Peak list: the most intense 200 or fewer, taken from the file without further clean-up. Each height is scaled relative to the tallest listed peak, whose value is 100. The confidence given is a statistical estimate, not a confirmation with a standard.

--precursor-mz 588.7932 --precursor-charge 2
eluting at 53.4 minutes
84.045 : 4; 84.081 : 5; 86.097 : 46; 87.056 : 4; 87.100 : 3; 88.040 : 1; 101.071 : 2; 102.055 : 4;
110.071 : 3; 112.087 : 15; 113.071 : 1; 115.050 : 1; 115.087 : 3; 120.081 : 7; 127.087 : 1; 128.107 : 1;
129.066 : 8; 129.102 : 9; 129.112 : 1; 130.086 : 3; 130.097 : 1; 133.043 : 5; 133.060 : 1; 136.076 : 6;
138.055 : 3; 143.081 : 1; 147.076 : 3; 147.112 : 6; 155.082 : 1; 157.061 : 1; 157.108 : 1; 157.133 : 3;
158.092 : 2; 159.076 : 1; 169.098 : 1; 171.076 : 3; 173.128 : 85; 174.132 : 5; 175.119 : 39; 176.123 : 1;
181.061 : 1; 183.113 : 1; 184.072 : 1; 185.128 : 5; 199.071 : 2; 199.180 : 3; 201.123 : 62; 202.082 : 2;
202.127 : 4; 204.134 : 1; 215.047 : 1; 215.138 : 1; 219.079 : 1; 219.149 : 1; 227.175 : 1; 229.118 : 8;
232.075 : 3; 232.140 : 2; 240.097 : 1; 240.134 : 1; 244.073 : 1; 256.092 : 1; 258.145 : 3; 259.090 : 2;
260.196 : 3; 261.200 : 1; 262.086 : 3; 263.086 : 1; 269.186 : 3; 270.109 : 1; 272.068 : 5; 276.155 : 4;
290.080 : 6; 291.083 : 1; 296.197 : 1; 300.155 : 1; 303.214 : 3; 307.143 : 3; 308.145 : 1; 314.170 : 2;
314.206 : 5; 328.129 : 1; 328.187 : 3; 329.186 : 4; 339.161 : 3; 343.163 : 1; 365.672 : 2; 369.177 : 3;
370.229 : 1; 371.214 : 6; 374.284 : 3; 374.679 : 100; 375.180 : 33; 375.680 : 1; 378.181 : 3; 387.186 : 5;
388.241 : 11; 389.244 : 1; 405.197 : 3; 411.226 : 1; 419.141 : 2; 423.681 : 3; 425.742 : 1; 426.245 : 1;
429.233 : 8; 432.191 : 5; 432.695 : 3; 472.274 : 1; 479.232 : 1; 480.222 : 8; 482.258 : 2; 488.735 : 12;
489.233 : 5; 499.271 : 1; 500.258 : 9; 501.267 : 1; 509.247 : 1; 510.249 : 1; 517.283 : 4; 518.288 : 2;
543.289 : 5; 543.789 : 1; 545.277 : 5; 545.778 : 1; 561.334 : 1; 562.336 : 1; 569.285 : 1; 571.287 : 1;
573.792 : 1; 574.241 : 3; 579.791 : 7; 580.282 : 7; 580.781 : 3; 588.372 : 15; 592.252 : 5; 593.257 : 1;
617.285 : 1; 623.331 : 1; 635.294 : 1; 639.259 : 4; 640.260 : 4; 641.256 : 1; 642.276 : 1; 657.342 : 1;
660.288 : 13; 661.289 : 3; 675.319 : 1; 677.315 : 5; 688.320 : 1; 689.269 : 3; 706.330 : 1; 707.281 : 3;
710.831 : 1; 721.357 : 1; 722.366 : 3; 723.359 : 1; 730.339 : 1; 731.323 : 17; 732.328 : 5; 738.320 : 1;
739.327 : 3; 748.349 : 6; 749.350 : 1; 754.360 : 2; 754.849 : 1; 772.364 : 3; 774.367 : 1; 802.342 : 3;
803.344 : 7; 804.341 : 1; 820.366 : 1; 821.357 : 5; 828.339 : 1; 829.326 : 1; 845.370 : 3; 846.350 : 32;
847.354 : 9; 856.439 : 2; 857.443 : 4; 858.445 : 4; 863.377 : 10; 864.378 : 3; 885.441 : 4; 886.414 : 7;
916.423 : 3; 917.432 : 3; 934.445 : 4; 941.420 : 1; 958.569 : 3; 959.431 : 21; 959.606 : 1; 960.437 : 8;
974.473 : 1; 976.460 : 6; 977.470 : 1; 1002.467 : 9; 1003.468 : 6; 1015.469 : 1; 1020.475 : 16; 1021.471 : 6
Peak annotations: 175.119 is y1, 388.241 is y3, 517.283 is y4, 677.315 is y5, 339.161 is y5²⁺, 748.349 is y6, 374.679 is y6²⁺, 863.377 is y7, 432.191 is y7²⁺, 976.460 is y8, 488.735 is y8²⁺, 545.277 is y9²⁺, 201.123 is b2, 314.206 is b3, 429.233 is b4, 1002.467 is b9, 157.108 is y1-H2O, 158.092 is y1-NH3, 370.229 is y3-H2O, 371.214 is y3-NH3, 499.271 is y4-H2O, 500.258 is y4-NH3, 660.288 is y5-NH3, 730.339 is y6-H2O, 731.323 is y6-NH3, 365.672 is y6-H2O²⁺, 845.370 is y7-H2O, 423.681 is y7-NH3²⁺, 959.431 is y8-NH3, 480.222 is y8-NH3²⁺, 183.113 is b2-H2O, 296.197 is b3-H2O, 411.226 is b4-H2O, 482.258 is b5-H2O, 173.128 is a2, 974.473 is a9, 579.791 is prec-H2O²⁺, 580.282 is prec-NH3²⁺, 199.180 is internal-LL-CO, 227.175 is internal-LL, 229.118 is internal-LD, 232.075 is internal-AC[Carbamidomethyl], 262.086 is internal-C[Carbamidomethyl]E-CO, 272.068 is internal-C[Carbamidomethyl]E-H2O, 290.080 is internal-C[Carbamidomethyl]E, 300.155 is internal-LDA, 84.045 is immonium E-H2O, 86.097 is immonium L/I, 88.040 is immonium D, 102.055 is immonium E, 112.087 is immonium R-NH3, 129.112 is immonium R, 133.043 is immonium C(cam), 87.100 is immonium L/I isotope, 174.132 is a2 isotope, 176.123 is y1 isotope, 202.127 is b2 isotope, 263.086 is internal-C[Carbamidomethyl]E-CO isotope, 291.083 is internal-C[Carbamidomethyl]E isotope, 375.180 is y6²⁺ isotope, 375.680 is y6²⁺ 2nd isotope, 389.244 is y3 isotope, 432.695 is y7²⁺ isotope, 489.233 is y8²⁺ isotope, 518.288 is y4 isotope, 545.778 is y9²⁺ isotope, 580.781 is prec-NH3²⁺ isotope, 661.289 is y5-NH3 isotope, 732.328 is y6-NH3 isotope, 749.350 is y6 isotope, 864.378 is y7 isotope, 960.437 is y8-NH3 isotope, 977.470 is y8 isotope, 1003.468 is b9 isotope
Peptide matches:
1) SLLDAC[Carbamidomethyl]EGRR: 0.99
Elemental formula: C46H81N17O17S | Theoretical neutral mass: 1175.5717 Da | Intensity explained: 66% | Cleavages seen: 8 of 9 | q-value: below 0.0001 | Organism: Mus musculus | Measured neutral mass: 1175.572 Da | Order not shown by the fragments: G8-R9

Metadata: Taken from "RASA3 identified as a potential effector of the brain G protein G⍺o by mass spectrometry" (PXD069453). Sample species: Mus musculus. Proteolytic enzyme: trypsin. Data acquired on Q Exactive Plus.